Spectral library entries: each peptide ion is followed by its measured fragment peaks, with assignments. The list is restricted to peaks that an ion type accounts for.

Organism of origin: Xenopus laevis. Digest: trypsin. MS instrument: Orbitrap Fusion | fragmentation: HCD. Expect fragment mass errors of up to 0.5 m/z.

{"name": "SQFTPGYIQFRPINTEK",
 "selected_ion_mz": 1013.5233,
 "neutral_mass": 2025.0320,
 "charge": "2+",
 "ms2": [[129.05,175,"y1-18"],[147.20,112,"y1"],[216.11,604,"b2"],[363.06,279,"b3"],[377.25,66,"y3"],[446.00,66,"b4-18"],[464.16,148,"b4"],[491.18,107,"y4"],[544.37,135,"b5-17"],[701.30,92,"y6"],[781.87,1000,"y13^2"],[832.75,305,"y14^2"],[897.11,73,"y15-18^2"],[906.23,204,"y15^2"],[1005.46,245,"b9-17"],[1114.44,96,"y9-18"],[1132.48,107,"y9"],[1245.52,79,"y10"],[1465.69,96,"y12"],[1466.71,84,"y12 iso1"],[1562.70,840,"y13"],[1563.70,509,"y13 iso1"]]}
Confidence in the match: confident, 99%

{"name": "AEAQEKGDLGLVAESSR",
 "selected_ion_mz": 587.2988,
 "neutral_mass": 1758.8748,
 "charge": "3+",
 "ms2": [[175.13,322,"y1"],[201.02,298,"b2"],[329.17,65,"b6^2"],[349.17,233,"y3"],[350.17,68,"y3 iso1"],[478.15,432,"y4"],[491.11,90,"b10-18^2 or y14-18^3"],[532.19,140,"y5-17"],[549.11,1000,"y5"],[550.14,328,"y5 iso1"],[616.31,171,"y12^2"],[648.20,521,"y6"],[649.23,232,"y6 iso1"],[780.57,192,"y15^2"],[818.34,213,"y8"],[819.31,102,"y8 iso1"],[829.31,108,"b8"],[830.31,56,"b8 iso1"],[931.42,94,"y9"],[999.34,263,"b10"],[1000.42,123,"b10 iso1"],[1046.48,66,"y10"],[1086.37,54,"y11-17"],[1103.39,60,"y11"],[1104.32,47,"y11 iso1"],[1112.45,141,"b11"],[1113.51,109,"b11 iso1"]]}
Confidence in the match: confident, 99%

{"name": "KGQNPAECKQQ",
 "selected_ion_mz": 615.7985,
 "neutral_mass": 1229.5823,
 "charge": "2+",
 "ms2": [[129.02,1000,"y1-18"],[147.10,392,"y1"],[257.01,576,"y2-18"],[275.08,135,"y2"],[314.20,207,"b3"],[403.12,156,"y3"],[411.17,459,"b4-17"],[412.19,123,"b4-17 iso1"],[428.19,208,"b4"],[506.17,240,"y4"],[525.31,256,"b5"],[708.19,121,"b7-17"],[725.28,411,"b7"],[726.29,177,"b7 iso1"],[786.26,238,"y7-17"],[803.27,410,"y7"],[828.26,317,"b8"],[829.35,175,"b8 iso1"],[917.30,89,"y8"],[939.36,172,"b9-17"],[956.36,710,"b9"],[1066.40,102,"b10-18"],[1067.48,128,"b10-17"],[1084.43,128,"b10"],[1085.44,216,"y10-17"],[1102.34,135,"y10"]]}
Confidence in the match: confident, 99%

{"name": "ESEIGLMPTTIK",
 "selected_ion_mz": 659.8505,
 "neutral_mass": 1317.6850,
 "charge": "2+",
 "ms2": [[129.08,576,"y1-18"],[147.13,245,"y1"],[199.13,410,"b2-18"],[217.12,281,"b2"],[260.23,135,"y2"],[328.14,303,"b3-18"],[346.07,328,"b3"],[478.39,239,"y9-18^2"],[498.19,252,"b5-18"],[559.27,617,"y5"],[560.25,214,"y5 iso1"],[690.28,329,"y6"],[860.46,1000,"y8"],[861.46,493,"y8 iso1"],[973.56,181,"y9"],[1102.76,51,"y10"],[1189.50,62,"y11"]]}
Confidence in the match: confident, 99%